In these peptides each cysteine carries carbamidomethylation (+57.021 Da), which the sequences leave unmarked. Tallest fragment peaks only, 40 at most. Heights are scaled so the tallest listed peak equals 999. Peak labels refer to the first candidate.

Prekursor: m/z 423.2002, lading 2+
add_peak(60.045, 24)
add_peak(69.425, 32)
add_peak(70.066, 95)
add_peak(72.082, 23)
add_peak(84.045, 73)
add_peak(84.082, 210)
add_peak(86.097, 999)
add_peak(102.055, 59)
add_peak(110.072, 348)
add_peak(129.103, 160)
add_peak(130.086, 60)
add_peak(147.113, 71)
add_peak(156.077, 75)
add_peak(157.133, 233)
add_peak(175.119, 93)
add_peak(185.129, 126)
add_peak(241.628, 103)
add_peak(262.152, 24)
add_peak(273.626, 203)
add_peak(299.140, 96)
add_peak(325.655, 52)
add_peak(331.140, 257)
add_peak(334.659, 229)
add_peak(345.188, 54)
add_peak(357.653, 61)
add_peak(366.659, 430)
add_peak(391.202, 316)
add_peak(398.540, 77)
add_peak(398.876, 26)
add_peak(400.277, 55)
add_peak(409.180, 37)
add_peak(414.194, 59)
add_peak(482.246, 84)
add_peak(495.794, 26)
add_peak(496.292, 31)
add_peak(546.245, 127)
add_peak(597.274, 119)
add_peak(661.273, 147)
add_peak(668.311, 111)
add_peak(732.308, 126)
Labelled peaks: 175.12 is y1 +R, 262.15 is y2 +S, 546.25 is y4 +HM(ox), 273.63 is y4++, 661.27 is y5 +D, 331.14 is y5++, 732.31 is y6 +A, 366.66 is y6++, 185.13 is b2 +IA, 345.19 is y3-CH4SO, 482.25 is y4-CH4SO, 241.63 is y4-CH4SO++, 597.27 is y5-CH4SO, 299.14 is y5-CH4SO++, 668.31 is y6-CH4SO, 334.66 is y6-CH4SO++, 357.65 is y6-H2O++, 157.13 is a2, 391.20 is precursor-CH4SO++, 414.19 is precursor-H2O++, 60.05 is imm(S), 86.10 is imm(L/I), 110.07 is imm(H)
Match: IADHM(ox)SR 99%
Modifications: oxidation on M5; Molecular formula: C33H56N12O12S; Monoisotopic mass: 844.3861 Da; Precursor error: -0.3 ppm; Bond coverage: 5 of 6; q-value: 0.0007; Measured neutral mass: 844.386 Da

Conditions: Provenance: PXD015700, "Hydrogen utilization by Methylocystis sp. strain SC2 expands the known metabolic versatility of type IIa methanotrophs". In terms of species, the sample is from Methylocystis hydrogenophila. Recorded for this sample: strain: SC2; material: cells. Digested with trypsin. Instrument for these spectra: Q Exactive.